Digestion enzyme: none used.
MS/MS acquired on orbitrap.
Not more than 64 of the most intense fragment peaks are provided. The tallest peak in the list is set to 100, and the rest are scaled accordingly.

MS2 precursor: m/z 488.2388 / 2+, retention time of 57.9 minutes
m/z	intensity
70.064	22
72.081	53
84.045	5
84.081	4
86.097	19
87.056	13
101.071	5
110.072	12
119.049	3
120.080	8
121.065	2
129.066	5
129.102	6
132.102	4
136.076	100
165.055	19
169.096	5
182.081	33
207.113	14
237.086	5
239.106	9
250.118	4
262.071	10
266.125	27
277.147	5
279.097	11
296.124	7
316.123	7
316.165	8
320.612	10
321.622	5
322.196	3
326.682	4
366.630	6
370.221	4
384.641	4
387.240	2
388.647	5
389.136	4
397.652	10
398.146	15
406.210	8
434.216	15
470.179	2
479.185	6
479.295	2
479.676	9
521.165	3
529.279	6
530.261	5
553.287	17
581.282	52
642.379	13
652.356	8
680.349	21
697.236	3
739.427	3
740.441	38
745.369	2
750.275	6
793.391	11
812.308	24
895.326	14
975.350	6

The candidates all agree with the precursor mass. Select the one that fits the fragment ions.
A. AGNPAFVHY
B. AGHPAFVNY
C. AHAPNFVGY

Answer B: AGHPAFVNY.

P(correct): 0.99
Explained peaks: 136.076: immonium Y; 72.081: immonium V; 581.282: b6; 182.081: y1; 266.125: b3; 70.064: immonium P; 680.349: b7; 553.287: a6; 434.216: b5; 87.056: immonium N; 110.072: immonium H; 279.097: y2-NH3; 316.165: int PAF; 652.356: a7; 120.080: immonium F; 296.124: y2; 529.279: int PAFVN; 101.071: a2; 129.066: b2; 169.096: int PA